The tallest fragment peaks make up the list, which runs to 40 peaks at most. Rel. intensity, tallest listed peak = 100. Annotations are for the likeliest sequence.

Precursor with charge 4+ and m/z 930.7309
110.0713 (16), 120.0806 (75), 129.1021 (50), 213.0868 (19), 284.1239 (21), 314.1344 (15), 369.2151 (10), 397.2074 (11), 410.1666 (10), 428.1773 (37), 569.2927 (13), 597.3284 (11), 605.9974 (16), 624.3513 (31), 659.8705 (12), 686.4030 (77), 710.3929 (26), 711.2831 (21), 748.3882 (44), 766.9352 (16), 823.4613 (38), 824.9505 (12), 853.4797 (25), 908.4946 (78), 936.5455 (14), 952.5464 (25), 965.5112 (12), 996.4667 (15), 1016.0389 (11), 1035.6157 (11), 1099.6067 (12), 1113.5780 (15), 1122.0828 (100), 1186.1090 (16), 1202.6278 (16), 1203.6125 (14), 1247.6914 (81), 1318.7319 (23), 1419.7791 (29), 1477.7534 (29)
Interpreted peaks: 110.07 Imm-H, 120.08 b3-H2O^2, 213.09 internal PD, 284.12 internal APD, 314.13 internal PDT, 369.22 internal PIAS, 397.21 internal PADI, 428.18 internal PDTN, 569.29 internal PADITA, 597.33 internal PIASLD, 606.00 y17^3, 624.35 y11^2, 659.87 y12^2, 686.40 y6, 710.39 y13^2, 748.39 y21^3, 766.94 y14^2, 823.46 y7, 853.48 b9, 908.49 y17^2, 936.55 y8, 952.55 b10, 965.51 y18^2, 1016.04 y19^2, 1035.62 y9, 1099.61 b11, 1122.08 y21^2, 1186.11 y23^2, 1202.63 b12, 1247.69 y11, 1318.73 y12, 1419.78 y13, 1477.75 b15
Sequences that fit: {"GAKPIASLDVFCFGAPDTNPADITAPDVIHPLGIMR": 0.90}
Chemical formula: C167H263N43O49S2
Calculated mass: 3718.8851 Da
Error: +2.5 ppm
Bond coverage: 17 of 35
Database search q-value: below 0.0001
Source protein: Phosphoribosylformylglycinamidine synthase subunit PurL (purL, B2UP02)
Position in protein: 164-199
Protein's organism: Akkermansia muciniphila
Precursor neutral mass: 3718.894 Da

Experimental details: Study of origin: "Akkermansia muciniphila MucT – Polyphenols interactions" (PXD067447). This sample is of Akkermansia muciniphila ATCC BAA-835 origin. The sample: strain: MucT (ATCC BAA-835); material: cells; medium: basal medium; treatment: vehicle control; time: 21 h. Cleaved with trypsin. Spectra were acquired by HCD fragmentation; the instrument was Orbitrap Exploris 480.